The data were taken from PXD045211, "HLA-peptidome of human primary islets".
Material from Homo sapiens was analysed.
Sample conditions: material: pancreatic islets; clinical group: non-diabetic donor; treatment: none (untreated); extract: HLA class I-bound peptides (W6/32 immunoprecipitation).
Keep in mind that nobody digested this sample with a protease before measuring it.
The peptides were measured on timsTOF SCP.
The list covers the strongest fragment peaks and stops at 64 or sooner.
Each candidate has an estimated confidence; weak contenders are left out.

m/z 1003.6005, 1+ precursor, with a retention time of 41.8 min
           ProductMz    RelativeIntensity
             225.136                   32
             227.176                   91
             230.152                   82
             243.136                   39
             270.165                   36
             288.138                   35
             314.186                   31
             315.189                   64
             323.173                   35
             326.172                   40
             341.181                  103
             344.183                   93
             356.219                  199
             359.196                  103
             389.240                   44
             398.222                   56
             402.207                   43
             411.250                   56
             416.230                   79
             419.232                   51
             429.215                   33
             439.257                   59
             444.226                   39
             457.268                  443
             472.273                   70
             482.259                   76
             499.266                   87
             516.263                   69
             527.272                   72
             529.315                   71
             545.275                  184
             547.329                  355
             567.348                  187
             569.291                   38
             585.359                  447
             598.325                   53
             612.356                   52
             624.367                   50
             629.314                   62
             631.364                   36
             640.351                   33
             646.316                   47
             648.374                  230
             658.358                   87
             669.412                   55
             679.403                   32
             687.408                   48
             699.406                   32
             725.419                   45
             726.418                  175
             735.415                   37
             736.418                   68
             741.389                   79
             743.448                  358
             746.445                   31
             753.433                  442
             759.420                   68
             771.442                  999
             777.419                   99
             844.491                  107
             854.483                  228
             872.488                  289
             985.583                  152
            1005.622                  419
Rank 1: LLETKWTL
Estimated confidence: 99%
Calculated mass: 1002.5750 Da
Precursor error: +18.2 ppm
Matched intensity: 72%
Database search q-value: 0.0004
Protein match: Keratin, type II cytoskeletal 7 (KRT7, P08729)
Position in protein: 118-125
Residues the ladder does not order: none
Fragment ions:
ion	m/z
b2	227.176
int TK	230.152
int LE	243.136
int WT	288.138
int LET-H2O	326.172
int ETK-H2O	341.181
int LET	344.183
b3	356.219
int ETK	359.196
int TKW-H2O	398.222
int TKW	416.230
y3	419.232
b4-H2O	439.257
b4	457.268
int LETK	472.273
y4-H2O	529.315
int ETKW	545.275
y4	547.329
b5-H2O	567.348
b5	585.359
y5	648.374
a6	743.448
b6-H2O	753.433
b6	771.442
y6	777.419
a7	844.491
b7-H2O	854.483
b7	872.488
p-H2O	985.583